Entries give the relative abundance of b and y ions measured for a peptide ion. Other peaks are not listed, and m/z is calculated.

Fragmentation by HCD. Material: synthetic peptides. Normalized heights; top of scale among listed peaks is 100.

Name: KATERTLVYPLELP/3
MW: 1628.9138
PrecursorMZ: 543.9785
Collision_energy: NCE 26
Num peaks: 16
116.07 65 y1
200.14 1 b2
229.15 11 y2
358.20 1 y3
450.27 1 b8 2+
531.80 13 b9 2+
580.33 8 b10 2+
586.33 1 b5
636.87 23 b11 2+
701.39 100 b12 2+
757.93 40 b13 2+
800.46 1 b7
899.53 4 b8
1062.59 9 b9
1272.73 1 b11
1401.77 1 b12

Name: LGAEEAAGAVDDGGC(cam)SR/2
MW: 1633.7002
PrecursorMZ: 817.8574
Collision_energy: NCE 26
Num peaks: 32
171.11 4 b2
175.12 2 y1
242.15 6 b3
262.15 3 y2
371.19 12 b4
422.18 1 y3
479.20 2 y4
500.24 11 b5
536.22 17 y5
568.24 1 y12 2+
571.27 19 b6
632.76 1 y13 2+
642.31 21 b7
651.25 12 y6
697.29 4 y14 2+
699.33 9 b8
732.80 2 y15 2+
761.32 2 y16 2+
766.28 40 y7
770.37 14 b9
865.35 42 y8
869.44 9 b10
936.38 24 y9
984.46 3 b11
993.41 100 y10
1064.44 66 y11
1099.49 3 b12
1135.48 42 y12
1264.52 19 y13
1393.56 4 y14
1460.60 1 b16
1521.62 1 y16

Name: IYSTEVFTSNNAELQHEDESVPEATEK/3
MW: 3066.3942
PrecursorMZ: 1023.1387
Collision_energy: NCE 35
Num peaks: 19
147.11 9 y1
276.16 10 y2
277.15 26 b2
364.19 6 b3
377.20 20 y3
448.24 21 y4
577.28 4 y5
594.28 5 b5
674.34 100 y6
773.40 8 y7
860.44 10 y8
989.48 5 y9
1104.49 7 b19 2+
1104.51 7 y10
1114.50 7 y20 2+
1188.04 6 y21 2+
1233.55 6 y11
1370.61 10 y12
1498.67 5 y13

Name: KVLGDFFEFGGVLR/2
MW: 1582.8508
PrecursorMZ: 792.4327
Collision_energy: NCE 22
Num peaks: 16
175.12 23 y1
228.17 35 b2
341.25 23 b3
501.31 32 y5
513.30 69 b5
648.38 40 y6
678.85 32 y12 2+
728.39 49 y13 2+
777.43 52 y7
807.44 21 b7
924.49 50 y8
1071.56 69 y9
1186.59 26 y10
1243.61 73 y11
1356.69 100 y12
1455.76 31 y13

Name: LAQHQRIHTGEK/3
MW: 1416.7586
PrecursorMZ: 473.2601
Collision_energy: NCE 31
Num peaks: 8
147.11 33 y1
185.13 15 b2
434.22 19 y4
484.77 26 y8 2+
553.30 93 y9 2+
617.33 63 y10 2+
636.33 37 b11 2+
652.84 100 y11 2+

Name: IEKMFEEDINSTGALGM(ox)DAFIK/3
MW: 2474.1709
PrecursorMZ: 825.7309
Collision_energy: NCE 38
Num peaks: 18
147.11 84 y1
243.13 37 b2
260.20 36 y2
371.23 15 b3
407.27 40 y3
478.30 42 y4
502.27 47 b4
568.27 13 b9 2+
593.33 31 y5
740.36 17 y6
778.38 12 b6
797.39 100 y7
907.42 15 b7
910.47 31 y8
1022.45 59 b8
1038.53 20 y10
1135.53 15 b9
1249.58 9 b10